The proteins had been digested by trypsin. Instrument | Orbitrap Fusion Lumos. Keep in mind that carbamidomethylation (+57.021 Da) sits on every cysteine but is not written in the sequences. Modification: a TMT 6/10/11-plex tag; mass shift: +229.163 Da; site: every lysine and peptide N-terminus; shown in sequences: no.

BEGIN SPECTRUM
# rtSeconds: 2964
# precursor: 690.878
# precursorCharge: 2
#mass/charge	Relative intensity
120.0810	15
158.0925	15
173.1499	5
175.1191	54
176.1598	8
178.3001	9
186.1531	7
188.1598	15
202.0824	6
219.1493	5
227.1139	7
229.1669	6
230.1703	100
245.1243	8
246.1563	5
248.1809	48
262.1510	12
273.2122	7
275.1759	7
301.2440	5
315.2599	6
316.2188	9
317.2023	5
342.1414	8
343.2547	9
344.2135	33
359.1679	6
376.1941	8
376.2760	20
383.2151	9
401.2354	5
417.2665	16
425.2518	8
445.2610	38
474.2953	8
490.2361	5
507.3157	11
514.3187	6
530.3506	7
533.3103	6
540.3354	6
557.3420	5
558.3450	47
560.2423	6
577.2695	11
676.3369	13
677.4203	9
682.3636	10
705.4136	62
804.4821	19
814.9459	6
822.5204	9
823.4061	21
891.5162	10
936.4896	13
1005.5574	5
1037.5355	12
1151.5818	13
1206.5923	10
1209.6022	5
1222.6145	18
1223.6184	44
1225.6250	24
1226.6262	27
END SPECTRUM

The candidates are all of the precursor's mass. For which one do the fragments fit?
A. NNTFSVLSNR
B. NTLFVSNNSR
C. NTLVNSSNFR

B, which is NTLFVSNNSR. Matched b and y fragment ions: 5 for A, 16 for B and 7 for C.

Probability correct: 0.99
Interpreted peaks: 120.0810 is imm(F), 158.0925 is y1-NH3, 175.1191 is y1, 202.0824 is internal SN, 230.1703 is tag ion, 245.1243 is y2-NH3, 262.1510 is y2, 316.2188 is a1, 344.2135 is b1, 359.1679 is y3-NH3, 376.1941 is y3, 417.2665 is a2, 445.2610 is b2, 490.2361 is y4, 530.3506 is a3, 540.3354 is b3-H2O, 558.3450 is b3, 560.2423 is y5-NH3, 577.2695 is y5, 676.3369 is y6, 677.4203 is a4, 682.3636 is precursor-NH3++, 705.4136 is b4, 804.4821 is b5, 823.4061 is y7, 891.5162 is b6, 936.4896 is y8, 1005.5574 is b7, 1037.5355 is y9